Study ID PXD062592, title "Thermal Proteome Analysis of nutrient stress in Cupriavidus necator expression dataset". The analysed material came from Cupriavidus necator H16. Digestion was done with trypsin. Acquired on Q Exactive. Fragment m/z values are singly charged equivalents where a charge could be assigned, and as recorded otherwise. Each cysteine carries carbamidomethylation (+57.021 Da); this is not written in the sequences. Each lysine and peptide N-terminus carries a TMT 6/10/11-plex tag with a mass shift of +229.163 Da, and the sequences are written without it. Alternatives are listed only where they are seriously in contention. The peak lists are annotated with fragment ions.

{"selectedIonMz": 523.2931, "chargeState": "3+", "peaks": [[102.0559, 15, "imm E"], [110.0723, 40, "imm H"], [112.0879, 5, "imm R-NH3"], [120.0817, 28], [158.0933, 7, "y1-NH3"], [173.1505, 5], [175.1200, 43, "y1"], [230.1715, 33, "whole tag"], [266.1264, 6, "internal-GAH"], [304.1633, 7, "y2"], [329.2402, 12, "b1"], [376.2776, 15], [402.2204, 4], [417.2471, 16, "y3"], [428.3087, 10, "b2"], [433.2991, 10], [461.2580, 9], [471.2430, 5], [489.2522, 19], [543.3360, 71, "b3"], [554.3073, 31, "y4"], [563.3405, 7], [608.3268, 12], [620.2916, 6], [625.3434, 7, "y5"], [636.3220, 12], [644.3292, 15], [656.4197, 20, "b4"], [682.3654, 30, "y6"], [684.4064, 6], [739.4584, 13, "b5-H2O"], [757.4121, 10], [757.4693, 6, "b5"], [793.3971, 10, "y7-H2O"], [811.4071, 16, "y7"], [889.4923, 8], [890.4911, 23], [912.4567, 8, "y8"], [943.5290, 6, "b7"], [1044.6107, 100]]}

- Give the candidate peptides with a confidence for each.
  VVDLTEGAHIER (99%)

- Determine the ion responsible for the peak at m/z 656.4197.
  The peak at m/z 656.4197 is b4: the first 4 residues (VVDL), charge 1+.

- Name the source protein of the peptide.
  Acetolactate synthase small subunit (ilvH, Q0KCU3), residues 73 to 84.

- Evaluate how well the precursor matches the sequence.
  By calculation the m/z is 523.2929, which means an error of +0.4 ppm.